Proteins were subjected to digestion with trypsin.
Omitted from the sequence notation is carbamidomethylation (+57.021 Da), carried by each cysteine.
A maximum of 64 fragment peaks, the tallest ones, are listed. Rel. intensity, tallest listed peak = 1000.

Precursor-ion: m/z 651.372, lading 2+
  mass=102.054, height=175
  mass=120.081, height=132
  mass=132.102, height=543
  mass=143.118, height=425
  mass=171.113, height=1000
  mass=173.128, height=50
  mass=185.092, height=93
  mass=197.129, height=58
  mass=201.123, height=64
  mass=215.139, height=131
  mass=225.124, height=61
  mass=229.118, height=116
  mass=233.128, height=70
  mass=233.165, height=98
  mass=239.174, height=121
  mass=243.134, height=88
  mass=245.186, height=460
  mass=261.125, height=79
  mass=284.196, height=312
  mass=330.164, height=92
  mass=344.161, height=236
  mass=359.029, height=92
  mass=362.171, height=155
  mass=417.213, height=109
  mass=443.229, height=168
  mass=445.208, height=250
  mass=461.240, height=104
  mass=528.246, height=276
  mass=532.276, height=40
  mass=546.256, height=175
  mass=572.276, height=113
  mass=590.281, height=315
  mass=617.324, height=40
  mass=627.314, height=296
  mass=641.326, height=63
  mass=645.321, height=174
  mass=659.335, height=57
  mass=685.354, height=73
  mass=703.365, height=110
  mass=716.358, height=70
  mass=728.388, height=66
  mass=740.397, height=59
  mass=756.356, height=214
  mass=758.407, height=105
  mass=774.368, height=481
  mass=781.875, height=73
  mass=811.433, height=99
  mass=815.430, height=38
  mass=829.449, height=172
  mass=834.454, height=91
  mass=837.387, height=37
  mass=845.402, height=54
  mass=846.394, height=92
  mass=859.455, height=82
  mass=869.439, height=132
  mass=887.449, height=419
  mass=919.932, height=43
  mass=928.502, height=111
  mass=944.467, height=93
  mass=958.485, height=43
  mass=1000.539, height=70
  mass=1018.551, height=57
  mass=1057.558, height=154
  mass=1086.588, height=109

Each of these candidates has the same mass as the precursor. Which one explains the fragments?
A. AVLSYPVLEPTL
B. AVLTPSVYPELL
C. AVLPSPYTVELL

C
How many b and y ions match? 4 for A, 7 for B and 10 for C.

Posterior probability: 99%
Ion assignments: 102.054 immonium E, 132.102 y1, 143.118 a2, 171.113 b2, 245.186 y2, 284.196 b3, 330.164 TVE internal, 344.161 PYT-H2O internal, 362.171 PYT internal, 445.208 PSPY internal, 461.240 PYTV internal, 546.256 PSPYT internal, 590.281 PYTVE internal, 645.321 PSPYTV internal, 703.365 PYTVEL internal, 728.388 b7, 811.433 b8-H2O, 829.449 b8, 834.454 y7, 928.502 b9, 1000.539 y9-H2O, 1018.551 y9, 1057.558 b10